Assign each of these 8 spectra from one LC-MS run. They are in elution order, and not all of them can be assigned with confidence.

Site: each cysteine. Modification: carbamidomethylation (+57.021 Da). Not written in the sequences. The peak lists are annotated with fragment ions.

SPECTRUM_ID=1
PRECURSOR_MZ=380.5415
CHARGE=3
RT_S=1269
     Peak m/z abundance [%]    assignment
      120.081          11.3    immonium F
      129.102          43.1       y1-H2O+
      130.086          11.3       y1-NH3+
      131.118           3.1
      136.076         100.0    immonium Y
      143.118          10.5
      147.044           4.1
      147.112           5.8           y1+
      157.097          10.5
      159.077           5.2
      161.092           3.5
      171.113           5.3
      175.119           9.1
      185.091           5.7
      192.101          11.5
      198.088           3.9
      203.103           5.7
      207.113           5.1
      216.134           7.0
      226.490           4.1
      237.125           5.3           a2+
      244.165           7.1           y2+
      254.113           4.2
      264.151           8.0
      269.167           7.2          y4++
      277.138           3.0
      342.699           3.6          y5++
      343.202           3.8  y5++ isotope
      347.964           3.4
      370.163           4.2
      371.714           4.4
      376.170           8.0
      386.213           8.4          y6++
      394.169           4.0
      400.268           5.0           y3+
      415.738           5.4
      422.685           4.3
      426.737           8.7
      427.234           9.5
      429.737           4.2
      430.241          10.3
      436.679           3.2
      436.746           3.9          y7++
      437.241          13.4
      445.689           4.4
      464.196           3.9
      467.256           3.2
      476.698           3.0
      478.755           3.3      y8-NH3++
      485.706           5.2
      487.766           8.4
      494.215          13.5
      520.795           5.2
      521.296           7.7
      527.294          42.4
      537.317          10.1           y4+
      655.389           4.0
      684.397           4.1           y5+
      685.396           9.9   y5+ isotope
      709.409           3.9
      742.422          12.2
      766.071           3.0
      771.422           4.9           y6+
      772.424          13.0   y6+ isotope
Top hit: YTTSFHRPK via the M+3 peak
P(correct): 0.90
Molecular formula: C52H77N15O14
Calculated monoisotopic mass: 1135.5774 Da
From protein: 60S ribosomal protein L25 (RPL25, A0ABP0BVX9)

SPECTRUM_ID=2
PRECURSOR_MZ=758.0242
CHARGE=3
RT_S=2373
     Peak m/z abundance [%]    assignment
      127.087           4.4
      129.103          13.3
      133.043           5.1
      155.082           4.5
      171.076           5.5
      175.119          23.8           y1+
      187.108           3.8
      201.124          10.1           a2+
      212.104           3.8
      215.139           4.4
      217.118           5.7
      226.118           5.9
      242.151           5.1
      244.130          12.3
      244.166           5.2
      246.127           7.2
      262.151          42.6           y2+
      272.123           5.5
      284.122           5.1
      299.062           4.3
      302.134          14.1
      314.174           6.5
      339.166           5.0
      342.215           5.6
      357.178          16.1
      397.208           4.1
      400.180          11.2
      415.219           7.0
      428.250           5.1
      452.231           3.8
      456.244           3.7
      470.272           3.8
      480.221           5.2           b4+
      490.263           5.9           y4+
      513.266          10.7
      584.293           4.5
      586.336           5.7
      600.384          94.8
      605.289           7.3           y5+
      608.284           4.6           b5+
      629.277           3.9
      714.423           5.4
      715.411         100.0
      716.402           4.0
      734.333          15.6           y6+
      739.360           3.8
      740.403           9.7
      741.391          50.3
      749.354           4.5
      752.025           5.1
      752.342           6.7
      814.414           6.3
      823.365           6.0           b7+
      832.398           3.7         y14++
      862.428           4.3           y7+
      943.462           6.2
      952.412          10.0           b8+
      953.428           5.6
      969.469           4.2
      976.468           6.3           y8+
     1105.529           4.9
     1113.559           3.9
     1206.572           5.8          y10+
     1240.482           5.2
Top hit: DLNHQSQELTENKEDIDSR via the M+1 peak
P(correct): 0.99
Molecular formula: C91H147N29O39
Calculated monoisotopic mass: 2270.0411 Da

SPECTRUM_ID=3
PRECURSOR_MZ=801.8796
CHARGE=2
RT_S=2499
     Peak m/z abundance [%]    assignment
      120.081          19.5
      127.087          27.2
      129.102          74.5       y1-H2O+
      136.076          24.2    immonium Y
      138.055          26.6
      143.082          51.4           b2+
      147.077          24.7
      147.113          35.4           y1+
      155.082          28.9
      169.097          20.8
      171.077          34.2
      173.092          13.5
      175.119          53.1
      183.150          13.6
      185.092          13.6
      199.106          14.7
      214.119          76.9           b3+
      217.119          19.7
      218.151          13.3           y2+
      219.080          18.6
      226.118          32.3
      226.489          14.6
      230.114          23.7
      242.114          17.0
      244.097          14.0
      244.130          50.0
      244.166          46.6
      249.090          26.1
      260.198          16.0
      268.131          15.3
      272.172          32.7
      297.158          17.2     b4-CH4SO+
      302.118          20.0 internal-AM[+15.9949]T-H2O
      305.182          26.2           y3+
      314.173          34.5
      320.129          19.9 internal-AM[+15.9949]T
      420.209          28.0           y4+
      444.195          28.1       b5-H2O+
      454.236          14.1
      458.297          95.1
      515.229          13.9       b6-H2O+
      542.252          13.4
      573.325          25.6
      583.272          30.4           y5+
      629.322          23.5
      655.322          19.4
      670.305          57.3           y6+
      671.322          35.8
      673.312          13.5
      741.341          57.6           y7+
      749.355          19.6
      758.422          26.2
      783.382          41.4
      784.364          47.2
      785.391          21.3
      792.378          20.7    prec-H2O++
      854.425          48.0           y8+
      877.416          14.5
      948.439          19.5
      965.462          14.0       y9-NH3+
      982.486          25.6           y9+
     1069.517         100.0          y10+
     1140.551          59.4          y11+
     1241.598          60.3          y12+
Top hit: AAAM[+15.9949]TASQLASYDSAK via the M+1 peak
P(correct): 0.99
Molecular formula: C66H108N18O26S
Calculated monoisotopic mass: 1600.7403 Da

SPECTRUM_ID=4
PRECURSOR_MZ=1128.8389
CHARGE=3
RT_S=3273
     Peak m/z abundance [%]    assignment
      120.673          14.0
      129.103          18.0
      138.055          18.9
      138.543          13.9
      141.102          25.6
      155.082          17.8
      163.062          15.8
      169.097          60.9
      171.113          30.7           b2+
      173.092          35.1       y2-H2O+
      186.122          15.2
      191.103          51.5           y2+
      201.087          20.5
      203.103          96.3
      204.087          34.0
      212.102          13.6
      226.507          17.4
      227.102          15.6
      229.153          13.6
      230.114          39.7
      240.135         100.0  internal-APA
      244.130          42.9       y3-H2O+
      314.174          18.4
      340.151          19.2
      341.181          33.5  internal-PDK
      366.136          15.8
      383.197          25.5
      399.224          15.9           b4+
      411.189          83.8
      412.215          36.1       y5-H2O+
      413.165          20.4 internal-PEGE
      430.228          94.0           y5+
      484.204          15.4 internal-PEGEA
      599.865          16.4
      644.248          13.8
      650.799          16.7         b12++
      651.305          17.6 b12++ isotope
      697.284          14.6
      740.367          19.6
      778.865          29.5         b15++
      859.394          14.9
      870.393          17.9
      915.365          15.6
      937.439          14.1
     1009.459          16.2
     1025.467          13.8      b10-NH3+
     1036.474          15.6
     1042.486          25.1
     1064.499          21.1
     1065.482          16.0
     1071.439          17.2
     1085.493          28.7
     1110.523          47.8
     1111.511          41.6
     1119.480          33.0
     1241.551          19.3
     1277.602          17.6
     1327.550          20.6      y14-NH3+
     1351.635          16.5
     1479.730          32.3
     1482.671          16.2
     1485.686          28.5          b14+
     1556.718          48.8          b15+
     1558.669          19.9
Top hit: VAIDSPDKTDEEANAPEGEAN[+0.9840]GENVEAEAPAATA via the M+1 peak
P(correct): 0.45
Runners-up: VAIDSPDKTDEEANAPEGEANGEN[+0.9840]VEAEAPAATA via the M+1 peak (confidence 0.10)

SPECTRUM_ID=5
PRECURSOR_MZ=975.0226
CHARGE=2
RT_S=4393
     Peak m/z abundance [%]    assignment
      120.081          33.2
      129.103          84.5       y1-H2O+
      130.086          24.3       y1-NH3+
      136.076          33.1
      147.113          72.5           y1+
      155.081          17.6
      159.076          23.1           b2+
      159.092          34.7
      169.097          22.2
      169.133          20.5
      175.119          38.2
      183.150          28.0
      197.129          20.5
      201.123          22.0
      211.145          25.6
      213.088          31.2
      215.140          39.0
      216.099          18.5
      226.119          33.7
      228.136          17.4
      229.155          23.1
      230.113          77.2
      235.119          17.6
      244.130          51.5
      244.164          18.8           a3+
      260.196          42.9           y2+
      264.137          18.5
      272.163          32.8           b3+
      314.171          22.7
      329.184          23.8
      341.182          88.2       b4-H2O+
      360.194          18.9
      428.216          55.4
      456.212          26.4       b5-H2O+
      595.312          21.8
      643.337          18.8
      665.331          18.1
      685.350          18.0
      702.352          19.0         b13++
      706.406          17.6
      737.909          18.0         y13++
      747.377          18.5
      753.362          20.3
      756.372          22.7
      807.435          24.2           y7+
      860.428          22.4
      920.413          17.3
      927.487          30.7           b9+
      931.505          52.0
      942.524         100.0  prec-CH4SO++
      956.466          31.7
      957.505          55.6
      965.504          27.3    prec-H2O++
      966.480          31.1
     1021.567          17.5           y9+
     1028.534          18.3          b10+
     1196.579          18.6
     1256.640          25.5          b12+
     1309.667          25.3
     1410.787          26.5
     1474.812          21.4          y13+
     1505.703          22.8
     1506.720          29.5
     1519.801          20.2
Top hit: SALSDPDKITLDM[+15.9949]ATLIK via the M+1 peak
P(correct): 0.99
Molecular formula: C84H146N20O30S
Calculated monoisotopic mass: 1947.0234 Da

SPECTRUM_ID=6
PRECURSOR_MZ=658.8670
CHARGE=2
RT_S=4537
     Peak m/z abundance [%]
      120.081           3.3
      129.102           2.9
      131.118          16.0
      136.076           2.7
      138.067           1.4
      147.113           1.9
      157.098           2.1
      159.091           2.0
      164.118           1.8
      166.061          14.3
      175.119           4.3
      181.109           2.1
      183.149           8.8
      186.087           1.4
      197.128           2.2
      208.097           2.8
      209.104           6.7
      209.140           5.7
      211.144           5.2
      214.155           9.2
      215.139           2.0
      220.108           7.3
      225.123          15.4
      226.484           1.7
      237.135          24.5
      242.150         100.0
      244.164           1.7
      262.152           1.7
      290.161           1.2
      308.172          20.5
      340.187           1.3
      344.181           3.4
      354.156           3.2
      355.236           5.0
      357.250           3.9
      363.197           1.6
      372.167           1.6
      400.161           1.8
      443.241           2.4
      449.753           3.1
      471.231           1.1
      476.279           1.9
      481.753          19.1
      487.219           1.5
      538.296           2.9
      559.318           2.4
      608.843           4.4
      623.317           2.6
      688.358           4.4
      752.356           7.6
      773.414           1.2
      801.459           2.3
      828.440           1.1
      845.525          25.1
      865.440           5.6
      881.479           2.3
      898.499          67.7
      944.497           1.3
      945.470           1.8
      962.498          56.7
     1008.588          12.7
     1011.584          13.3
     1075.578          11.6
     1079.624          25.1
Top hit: none found

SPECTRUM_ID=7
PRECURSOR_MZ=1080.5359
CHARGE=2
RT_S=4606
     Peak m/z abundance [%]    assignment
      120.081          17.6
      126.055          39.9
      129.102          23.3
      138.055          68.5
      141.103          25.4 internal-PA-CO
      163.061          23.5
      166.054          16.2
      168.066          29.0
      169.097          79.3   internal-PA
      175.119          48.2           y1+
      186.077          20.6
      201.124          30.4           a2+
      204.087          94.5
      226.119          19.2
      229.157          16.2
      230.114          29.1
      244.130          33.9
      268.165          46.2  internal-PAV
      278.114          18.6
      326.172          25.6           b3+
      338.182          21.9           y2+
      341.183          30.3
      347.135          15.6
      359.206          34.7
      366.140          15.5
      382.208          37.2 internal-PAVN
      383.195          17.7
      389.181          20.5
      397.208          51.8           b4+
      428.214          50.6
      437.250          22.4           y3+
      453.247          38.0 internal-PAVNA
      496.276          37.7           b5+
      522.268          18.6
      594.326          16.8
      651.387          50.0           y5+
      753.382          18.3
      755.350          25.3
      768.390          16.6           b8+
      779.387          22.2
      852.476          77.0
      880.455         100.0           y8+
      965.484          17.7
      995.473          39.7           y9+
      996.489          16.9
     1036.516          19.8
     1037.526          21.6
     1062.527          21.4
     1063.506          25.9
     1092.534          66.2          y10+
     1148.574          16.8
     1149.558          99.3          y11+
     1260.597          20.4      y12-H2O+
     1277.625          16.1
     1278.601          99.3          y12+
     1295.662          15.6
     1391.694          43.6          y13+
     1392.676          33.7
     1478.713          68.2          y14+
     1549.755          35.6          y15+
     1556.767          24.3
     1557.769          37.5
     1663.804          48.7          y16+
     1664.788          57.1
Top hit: DLPAVNASIEGPN[+0.9840]GGDTIVYR via the M+1 peak
P(correct): 0.90
Molecular formula: C93H147N25O34
Calculated monoisotopic mass: 2158.0542 Da

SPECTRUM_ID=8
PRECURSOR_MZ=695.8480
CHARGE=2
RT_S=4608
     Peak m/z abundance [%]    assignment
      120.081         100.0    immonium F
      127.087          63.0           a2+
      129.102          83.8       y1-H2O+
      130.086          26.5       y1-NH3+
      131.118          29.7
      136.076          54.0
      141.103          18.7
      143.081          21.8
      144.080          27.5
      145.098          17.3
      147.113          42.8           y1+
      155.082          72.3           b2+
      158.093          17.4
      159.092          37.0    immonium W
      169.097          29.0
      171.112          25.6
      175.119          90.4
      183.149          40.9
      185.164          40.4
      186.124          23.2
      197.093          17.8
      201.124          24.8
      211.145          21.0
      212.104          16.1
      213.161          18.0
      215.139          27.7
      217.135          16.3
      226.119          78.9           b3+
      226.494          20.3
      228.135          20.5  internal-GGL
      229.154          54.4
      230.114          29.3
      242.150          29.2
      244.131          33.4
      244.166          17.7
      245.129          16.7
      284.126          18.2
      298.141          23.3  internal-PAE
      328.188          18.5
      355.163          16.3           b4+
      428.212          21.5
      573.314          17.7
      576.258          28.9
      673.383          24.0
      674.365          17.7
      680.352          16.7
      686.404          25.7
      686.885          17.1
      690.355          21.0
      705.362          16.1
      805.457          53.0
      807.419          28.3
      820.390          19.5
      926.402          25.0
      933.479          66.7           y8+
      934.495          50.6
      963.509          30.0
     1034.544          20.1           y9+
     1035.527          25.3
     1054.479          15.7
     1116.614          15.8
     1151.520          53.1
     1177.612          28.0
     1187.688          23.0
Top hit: GPAETPFEGGLWK via the M+2 peak
P(correct): 0.65

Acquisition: Sample source (organism): Sporothrix sp. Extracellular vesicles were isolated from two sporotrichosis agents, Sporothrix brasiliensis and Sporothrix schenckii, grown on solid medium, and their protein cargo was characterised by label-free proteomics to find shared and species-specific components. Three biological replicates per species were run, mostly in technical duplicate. EVs lyophilized, bead-lysed in 8 M urea, reduced (DTT), alkylated (iodoacetamide), trypsin-digested, stage-tip desalted; nanoLC C18 90-min gradient on Orbitrap Exploris 480, DDA with HCD. Proteins were cut into peptides with trypsin. Fragmentation by HCD; spectra measured on Orbitrap Exploris 480.